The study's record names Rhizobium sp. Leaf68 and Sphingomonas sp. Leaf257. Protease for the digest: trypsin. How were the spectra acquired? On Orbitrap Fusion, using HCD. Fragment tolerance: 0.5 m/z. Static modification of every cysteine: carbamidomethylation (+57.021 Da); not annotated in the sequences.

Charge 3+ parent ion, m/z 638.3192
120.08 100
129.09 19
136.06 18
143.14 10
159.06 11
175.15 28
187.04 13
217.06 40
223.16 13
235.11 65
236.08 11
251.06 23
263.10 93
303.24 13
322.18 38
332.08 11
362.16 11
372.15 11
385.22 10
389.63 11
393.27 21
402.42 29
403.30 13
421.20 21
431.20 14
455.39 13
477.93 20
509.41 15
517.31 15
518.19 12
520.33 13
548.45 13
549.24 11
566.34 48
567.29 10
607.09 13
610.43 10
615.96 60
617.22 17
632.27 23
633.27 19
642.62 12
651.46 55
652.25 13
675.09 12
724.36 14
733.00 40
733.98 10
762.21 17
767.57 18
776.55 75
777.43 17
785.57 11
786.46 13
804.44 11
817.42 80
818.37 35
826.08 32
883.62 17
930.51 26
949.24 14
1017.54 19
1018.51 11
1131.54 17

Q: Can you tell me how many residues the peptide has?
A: Peptide length = 17 residues.

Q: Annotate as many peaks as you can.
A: 175.15 y1 +R | 303.24 y2 +K | 402.42 y3 +V | 517.31 y4 +D | 817.42 y7 +GQD | 930.51 y8 +L | 1017.54 y9 +S | 509.41 y9++ | 1131.54 y10 +N | 566.34 y10++ | 615.96 y11++ +V | 651.46 y12++ +A | 733.00 y13++ +Y | 776.55 y14++ +S | 826.08 y15++ +V | 883.62 y16++ +D | 263.10 b2 +FD | 362.16 b3 +V | 385.22 y3-NH3 | 767.57 y14-H2O++ | 431.20 b4-H2O | 235.11 a2 | 421.20 a4 | 632.27 y5 or b12-H2O++ | 120.08 imm. F | 136.06 imm. Y | 818.37 y7 iso1 | 1018.51 y9 iso1

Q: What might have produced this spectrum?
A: FDVSYAVNSLGQDDVKR (very strong)

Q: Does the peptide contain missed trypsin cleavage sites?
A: Yes, 1; the enzyme did not cut after K16.

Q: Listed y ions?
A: y1, y2, y3, y4, y7, y8, y9, y10, y11, y12, y13, y14, y15 and y16.

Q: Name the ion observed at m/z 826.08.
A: The ion at m/z 826.08 is y15++, corresponding to the last 15 residues (VSYAVNSLGQDDVKR), charge 2+.